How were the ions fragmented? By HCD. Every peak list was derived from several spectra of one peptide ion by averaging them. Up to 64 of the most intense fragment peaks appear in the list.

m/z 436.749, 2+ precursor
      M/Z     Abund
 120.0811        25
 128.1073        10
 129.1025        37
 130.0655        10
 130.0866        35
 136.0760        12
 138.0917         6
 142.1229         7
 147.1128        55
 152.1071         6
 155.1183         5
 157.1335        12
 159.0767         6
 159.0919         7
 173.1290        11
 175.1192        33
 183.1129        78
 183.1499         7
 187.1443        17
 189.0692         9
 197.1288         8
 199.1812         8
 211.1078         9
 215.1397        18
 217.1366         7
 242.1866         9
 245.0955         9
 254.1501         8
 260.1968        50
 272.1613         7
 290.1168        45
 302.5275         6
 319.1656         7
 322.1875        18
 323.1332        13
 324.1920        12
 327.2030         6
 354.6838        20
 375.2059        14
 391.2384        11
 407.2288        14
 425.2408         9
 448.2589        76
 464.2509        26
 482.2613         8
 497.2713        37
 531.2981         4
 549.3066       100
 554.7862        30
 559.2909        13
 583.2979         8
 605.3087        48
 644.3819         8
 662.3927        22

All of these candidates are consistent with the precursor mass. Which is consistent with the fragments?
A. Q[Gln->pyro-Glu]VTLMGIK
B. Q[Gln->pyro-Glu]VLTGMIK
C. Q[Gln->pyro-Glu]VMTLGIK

Q[Gln->pyro-Glu]VLTGMIK, labeled B. A count of matched b and y ions gives 6 for A, 10 for B and 4 for C.

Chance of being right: 99%
Assignments:
* 147.11 = y1
* 260.20 = y2
* 391.24 = y3
* 448.26 = y4
* 549.31 = y5
* 662.39 = y6
* 211.11 = b2
* 324.19 = b3
* 425.24 = b4
* 482.26 = b5
* 129.10 = y1-18
* 130.09 = y1-17
* 242.19 = y2-18
* 531.30 = y5-18
* 644.38 = y6-18
* 407.23 = b4-18
* 464.25 = b5-18
* 183.11 = a2
* 159.08 = int TG
* 187.14 = int LT-28
* 189.07 = int GM
* 197.13 = int LT-18
* 215.14 = int LT
* 254.15 = int LTG-18
* 272.16 = int LTG
* 290.12 = int TGM